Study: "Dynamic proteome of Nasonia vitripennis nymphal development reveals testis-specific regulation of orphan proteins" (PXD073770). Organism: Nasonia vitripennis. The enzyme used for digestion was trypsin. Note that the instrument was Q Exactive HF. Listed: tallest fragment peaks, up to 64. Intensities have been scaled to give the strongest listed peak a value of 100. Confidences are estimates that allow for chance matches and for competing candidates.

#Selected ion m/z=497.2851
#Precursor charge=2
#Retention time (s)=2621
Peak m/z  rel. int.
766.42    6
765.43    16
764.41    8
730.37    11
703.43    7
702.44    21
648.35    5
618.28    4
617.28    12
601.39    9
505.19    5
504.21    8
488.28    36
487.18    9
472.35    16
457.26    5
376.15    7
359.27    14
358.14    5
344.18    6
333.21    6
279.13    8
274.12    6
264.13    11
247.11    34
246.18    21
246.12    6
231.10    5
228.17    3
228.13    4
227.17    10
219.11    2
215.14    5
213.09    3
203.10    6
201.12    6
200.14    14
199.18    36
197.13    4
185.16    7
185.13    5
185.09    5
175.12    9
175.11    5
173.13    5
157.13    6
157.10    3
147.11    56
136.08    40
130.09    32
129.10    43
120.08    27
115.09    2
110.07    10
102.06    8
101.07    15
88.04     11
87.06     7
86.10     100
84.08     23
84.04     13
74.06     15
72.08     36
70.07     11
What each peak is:
m/z 147.11: y1
m/z 246.18: y2
m/z 359.27: y3
m/z 472.35: y4
m/z 601.39: y5
m/z 702.44: y6
m/z 129.10: y1-18
m/z 130.09: y1-17
m/z 228.17: y2-18
m/z 274.12: b2-18
m/z 376.15: b3-17
m/z 504.21: b4-18
m/z 505.19: b4-17
m/z 618.28: b5-17
m/z 730.37: b6-18
m/z 101.07: a1
m/z 264.13: a2
m/z 488.28: precursor-18(2+)
m/z 199.18: int(IL-28)
m/z 203.10: int(TE-28)
m/z 213.09: int(TE-18)
m/z 227.17: int(IL)
m/z 231.10: int(TE)
m/z 344.18: int(TEI)
m/z 457.26: int(TEIL)
m/z 72.08: immonium V
m/z 74.06: immonium T
m/z 84.04: immonium E-18
m/z 84.08: immonium K-17
m/z 86.10: immonium L/I
m/z 102.06: immonium E
m/z 136.08: immonium Y
Likeliest peptide: QYTEILVK
Est. probability: 0.99
Lower-ranked matches: n/a
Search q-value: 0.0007; Organism: Nasonia vitripennis; Neutral mass: 992.556 Da; Residues the ladder does not order: Q1-Y2